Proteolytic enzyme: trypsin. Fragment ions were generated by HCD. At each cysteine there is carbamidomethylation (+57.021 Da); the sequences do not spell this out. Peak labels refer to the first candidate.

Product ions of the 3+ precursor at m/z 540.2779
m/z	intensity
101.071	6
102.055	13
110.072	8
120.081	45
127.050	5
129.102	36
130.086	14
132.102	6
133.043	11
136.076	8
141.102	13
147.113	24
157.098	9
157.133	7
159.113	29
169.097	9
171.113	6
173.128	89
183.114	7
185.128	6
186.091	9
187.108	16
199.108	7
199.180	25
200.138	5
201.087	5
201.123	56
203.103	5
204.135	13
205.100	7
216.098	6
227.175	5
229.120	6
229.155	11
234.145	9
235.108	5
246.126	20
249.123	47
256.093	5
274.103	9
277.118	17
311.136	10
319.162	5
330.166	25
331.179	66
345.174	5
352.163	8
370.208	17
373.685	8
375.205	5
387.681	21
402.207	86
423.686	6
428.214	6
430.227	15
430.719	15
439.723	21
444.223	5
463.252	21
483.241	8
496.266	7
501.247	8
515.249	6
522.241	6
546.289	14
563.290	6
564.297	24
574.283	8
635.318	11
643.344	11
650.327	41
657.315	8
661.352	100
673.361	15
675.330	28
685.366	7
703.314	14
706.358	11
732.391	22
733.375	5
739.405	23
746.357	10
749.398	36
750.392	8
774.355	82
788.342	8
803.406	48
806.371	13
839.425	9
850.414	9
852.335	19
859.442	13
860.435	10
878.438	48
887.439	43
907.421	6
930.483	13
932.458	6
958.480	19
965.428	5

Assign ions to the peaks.
101.071 [immonium Q]; 102.055 [immonium E]; 129.102 [y(1)-H2O]; 130.086 [y(1)-NH3]; 133.043 [a(1)]; 147.113 [y(1)]; 234.145 [y(2)]; 246.126 [a(2)]; 331.179 [y(6)++]; 345.174 [y(3)-NH3]; 352.163 [b(6)++]; 387.681 [b(7)++]; 428.214 [PTTQ internal]; 444.223 [b(8)++]; 463.252 [y(4)]; 515.249 [PTTQS internal]; 546.289 [y(5)-H2O]; 564.297 [y(5)]; 574.283 [b(5)]; 643.344 [y(6)-H2O]; 661.352 [y(6)]; 673.361 [y(13)++]; 703.314 [b(6)]; 732.391 [y(7)]; 746.357 [a(7)]; 774.355 [b(7)]; 859.442 [a(8)]; 887.439 [b(8)]; 930.483 [a(9)]; 958.480 [b(9)]

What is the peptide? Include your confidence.
CISRGEALAPTTQSK (99%)

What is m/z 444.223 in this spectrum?
m/z 444.223: b(8)++, the first 8 residues (CISRGEAL), charge 2+.

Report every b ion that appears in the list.
b5, b6, b7, b8 and b9.

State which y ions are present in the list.
y1, y2, y4, y5, y6, y7 and y13.